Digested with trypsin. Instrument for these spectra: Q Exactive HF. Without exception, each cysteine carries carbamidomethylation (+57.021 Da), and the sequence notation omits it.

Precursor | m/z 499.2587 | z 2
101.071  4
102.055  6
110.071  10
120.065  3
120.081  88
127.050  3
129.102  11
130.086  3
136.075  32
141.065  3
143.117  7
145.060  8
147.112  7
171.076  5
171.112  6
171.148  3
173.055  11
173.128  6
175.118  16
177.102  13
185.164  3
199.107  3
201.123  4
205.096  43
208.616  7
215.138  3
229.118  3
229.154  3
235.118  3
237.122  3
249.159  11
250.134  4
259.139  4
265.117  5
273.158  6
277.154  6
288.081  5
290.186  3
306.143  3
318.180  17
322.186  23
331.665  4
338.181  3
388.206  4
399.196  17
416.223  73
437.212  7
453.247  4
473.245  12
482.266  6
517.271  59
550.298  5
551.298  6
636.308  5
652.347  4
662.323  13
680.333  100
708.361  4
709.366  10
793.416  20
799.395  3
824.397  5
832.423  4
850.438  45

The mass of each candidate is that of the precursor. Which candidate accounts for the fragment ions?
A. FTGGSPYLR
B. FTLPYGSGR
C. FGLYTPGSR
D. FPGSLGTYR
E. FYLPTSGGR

Result: C, FGLYTPGSR. b and y ion matches: 4 for A, 3 for B, 10 for C, 3 for D and 3 for E.

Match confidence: 99%
Explained peaks:
680.333: y6
120.081: imm(F)
416.223: y4
517.271: y5
850.438: y8
205.096: b2
136.075: imm(Y)
793.416: y7
318.180: b3
399.196: y4-NH3
175.118: y1
662.323: y6-H2O
177.102: a2
249.159: int LY-CO
145.060: int GS
143.117: int GL-CO
208.616: y4^2+
277.154: int LY
171.112: int GL
265.117: int YT
331.665: y6-H2O^2+
259.139: y5^2+
388.206: y7-H2O^2+
250.134: y5-H2O^2+
832.423: y8-H2O
127.050: int GS-H2O
199.107: int TP
237.122: int YT-CO
290.186: a3